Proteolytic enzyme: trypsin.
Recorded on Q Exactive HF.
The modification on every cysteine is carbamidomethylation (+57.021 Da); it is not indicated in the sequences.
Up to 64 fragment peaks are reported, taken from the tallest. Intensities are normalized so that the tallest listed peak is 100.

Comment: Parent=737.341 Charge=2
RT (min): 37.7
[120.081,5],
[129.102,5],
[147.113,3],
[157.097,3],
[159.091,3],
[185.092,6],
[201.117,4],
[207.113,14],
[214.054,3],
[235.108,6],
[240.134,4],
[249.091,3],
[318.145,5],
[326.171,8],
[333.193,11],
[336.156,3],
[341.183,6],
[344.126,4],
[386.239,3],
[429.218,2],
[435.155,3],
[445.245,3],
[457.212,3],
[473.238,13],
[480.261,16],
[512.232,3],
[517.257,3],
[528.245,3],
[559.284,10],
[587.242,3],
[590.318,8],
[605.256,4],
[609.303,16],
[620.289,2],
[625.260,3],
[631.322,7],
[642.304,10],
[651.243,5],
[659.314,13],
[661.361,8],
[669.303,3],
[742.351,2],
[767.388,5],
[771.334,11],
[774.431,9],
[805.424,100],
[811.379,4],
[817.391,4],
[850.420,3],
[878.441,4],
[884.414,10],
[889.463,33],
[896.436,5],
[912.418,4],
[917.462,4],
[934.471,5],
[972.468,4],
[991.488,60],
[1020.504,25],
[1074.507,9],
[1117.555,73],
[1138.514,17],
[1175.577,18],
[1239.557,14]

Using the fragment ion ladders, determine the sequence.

Since the precursor at m/z 737.341 has charge 2+, its neutral mass is 1472.667 Da.

y ladder, starting at 19.018 for water plus a proton, read from the C-terminus:
y1 147.113: +128.095 = K
y2 333.193: +186.080 = W
y3 480.261: +147.068 = F
y4 609.303: +129.042 = E
y6 805.424: +196.121 = a gap, perhaps P + V
y7 934.471: +129.047 = E
y8 991.488: +57.017 = G
y9 1138.514: +147.026 = M(+15.99)
The whole peptide (MH+) lies 335.16 above the last y ion, matching a stretch of undetermined residues

From a start of one proton (1.007), the b ions read from the N-terminal end:
b2 235.108: +234.101 = a gap, perhaps A + Y, or F + S, or H + P
b3 336.156: +101.048 = T

That gives <gap 234.101>TM(+15.99)GE<gap 196.121>EFWK; these steps do not settle the rest.

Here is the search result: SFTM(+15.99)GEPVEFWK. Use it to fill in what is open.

The gap of 234.101 is SF, calculated 234.100.
The gap of 196.121 is PV, calculated 196.121.
Its calculated mass is 1472.665 Da, and the precursor gives 1472.667.

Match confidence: 0.99
Peak labels:
m/z 120.08: imm. F
m/z 129.10: y1-H2O
m/z 147.11: y1
m/z 159.09: imm. W
m/z 207.11: a2
m/z 235.11: b2
m/z 249.09: int. TM(+15.99)
m/z 318.15: b3-H2O
m/z 326.17: int. EPV
m/z 333.19: y2
m/z 336.16: b3
m/z 435.16: int. TM(+15.99)GE
m/z 473.24: int. PVEF
m/z 480.26: y3
m/z 605.26: b6-CH4SO
m/z 609.30: y4
m/z 620.29: y10²⁺
m/z 651.24: b6-H2O
m/z 659.31: int. PVEFW
m/z 805.42: y6
m/z 934.47: y7
m/z 991.49: y8
m/z 1138.51: y9
m/z 1175.58: y10-CH4SO